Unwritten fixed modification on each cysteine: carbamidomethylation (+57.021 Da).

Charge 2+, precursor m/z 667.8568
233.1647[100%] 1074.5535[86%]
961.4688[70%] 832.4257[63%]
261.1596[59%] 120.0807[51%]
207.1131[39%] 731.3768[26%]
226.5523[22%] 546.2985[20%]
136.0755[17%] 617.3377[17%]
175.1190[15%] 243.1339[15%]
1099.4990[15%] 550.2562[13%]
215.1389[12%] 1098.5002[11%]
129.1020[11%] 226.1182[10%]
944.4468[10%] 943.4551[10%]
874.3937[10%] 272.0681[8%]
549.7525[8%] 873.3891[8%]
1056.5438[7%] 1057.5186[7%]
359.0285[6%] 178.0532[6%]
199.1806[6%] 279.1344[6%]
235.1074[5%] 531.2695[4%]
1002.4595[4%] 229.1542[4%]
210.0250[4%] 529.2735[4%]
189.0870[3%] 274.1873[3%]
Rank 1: FIIETNAGNTVR [firm]
Modified residues: none
Molecular formula: C58H95N17O19
Calculated mass: 1333.6990 Da
Error: +0.0 ppm
Backbone bonds with an ion: 8 of 11
Measured neutral mass: 1333.699 Da
Fragment matches: {"a2": 233.16, "y10": 1074.55, "y9": 961.47, "y8": 832.43, "b2": 261.16, "F immonium": 120.08, "y7": 731.38, "y5": 546.30, "y6": 617.34, "y1": 175.12, "int. IE": 243.13, "int. IE-CO": 215.14, "y9-NH3": 944.45, "b9-NH3": 943.46, "y10-H2O": 1056.54, "y10-NH3": 1057.52, "y5-NH3": 529.27, "y2": 274.19}

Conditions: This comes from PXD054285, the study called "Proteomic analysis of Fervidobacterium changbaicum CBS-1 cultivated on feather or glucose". Sample species: Fervidobacterium changbaicum. Recorded for this sample: strain: CBS-1; genome: CP026721. Proteolytic enzyme: trypsin. Data acquired on Orbitrap Exploris 480.